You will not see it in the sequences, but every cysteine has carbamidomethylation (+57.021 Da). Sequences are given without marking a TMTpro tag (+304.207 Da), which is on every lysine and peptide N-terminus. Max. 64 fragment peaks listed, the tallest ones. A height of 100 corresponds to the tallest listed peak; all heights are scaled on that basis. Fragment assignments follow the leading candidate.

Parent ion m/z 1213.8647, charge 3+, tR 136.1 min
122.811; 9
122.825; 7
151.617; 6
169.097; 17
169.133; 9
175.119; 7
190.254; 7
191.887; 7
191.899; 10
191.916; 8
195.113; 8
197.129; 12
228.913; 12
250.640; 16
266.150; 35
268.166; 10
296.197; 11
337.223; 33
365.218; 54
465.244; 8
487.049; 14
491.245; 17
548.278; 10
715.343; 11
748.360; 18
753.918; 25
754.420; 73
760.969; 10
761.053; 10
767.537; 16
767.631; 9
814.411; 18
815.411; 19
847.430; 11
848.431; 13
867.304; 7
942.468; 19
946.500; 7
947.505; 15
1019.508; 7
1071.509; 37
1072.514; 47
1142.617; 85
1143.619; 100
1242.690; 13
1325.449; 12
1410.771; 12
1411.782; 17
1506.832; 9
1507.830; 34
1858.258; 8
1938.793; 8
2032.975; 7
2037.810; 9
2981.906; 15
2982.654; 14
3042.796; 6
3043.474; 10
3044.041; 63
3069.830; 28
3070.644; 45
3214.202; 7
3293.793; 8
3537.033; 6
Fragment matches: 175.119 y1+ +R; 548.278 y5+; 748.360 y7+ +AE; 847.430 y8+ +V; 946.500 y9+ +V; 1142.617 y11+ +PV; 1506.832 y15+; 753.918 y15++; 465.244 b1+ +C; 715.343 b3+ +YS; 814.411 b4+ +V; 942.468 b5+ +Q; 1071.509 b6+ +E; 266.150 internal-PPA; 268.166 internal-PAV; 296.197 internal-VPV; 365.218 internal-PPAV; 1072.514 b6+ isotope; 1143.619 y11+ isotope
Proposed sequence: CYSVQEPS[Phospho]EDS[Phospho]EEEPPAVPVVVAESQSAR
Match probability: 90%
Modifications: phosphorylation on S8 and phosphorylation on S11
Intensity explained: 43%
Bond coverage: 12 of 28
Protein match: Serine/threonine-protein kinase LMTK1 (Aatk, Q80YE4)

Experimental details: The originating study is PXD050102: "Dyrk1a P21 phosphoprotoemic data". Origin (species): Mus musculus. enzyme=trypsin. MS instrument: Orbitrap Fusion | fragmentation: HCD.